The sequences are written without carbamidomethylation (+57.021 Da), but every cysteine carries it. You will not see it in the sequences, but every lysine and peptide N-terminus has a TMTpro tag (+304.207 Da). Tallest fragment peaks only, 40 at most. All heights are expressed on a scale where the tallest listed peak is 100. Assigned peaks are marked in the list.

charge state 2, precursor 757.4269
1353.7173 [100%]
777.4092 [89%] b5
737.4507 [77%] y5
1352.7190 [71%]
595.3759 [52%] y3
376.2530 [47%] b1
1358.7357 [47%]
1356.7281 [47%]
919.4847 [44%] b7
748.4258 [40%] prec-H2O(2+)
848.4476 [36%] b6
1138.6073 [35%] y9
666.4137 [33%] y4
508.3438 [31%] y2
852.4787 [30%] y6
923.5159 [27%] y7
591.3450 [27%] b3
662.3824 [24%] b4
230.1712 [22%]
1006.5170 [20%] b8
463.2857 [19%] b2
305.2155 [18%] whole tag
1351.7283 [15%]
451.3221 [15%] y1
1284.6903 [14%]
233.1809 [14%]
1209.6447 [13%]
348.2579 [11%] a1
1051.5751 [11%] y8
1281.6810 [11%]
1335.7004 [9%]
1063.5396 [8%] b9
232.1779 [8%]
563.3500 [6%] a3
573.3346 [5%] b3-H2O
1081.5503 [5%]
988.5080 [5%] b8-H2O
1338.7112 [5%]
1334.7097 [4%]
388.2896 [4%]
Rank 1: ASQADAASGK (almost certain)
PTMs: only the fixed ones | Error: -0.0 ppm | Intensity explained: 65% | Cleavages seen: 9 of 9 | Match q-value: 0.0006 | Source protein: D-beta-hydroxybutyrate dehydrogenase, mitochondrial (Bdh1, Q80XN0) | Location: 47-56 | Protein's organism: Mus musculus | Observed mass: 1512.839 Da | Cleavage: one end was not made by the enzyme

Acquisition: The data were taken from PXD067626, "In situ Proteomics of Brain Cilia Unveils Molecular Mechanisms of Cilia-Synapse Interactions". Species of origin: Mus musculus. Conditions of this sample: extract: streptavidin-enriched biotinylated proteins; fraction: fraction 4. Protein cleavage by trypsin. The fragments were produced by HCD.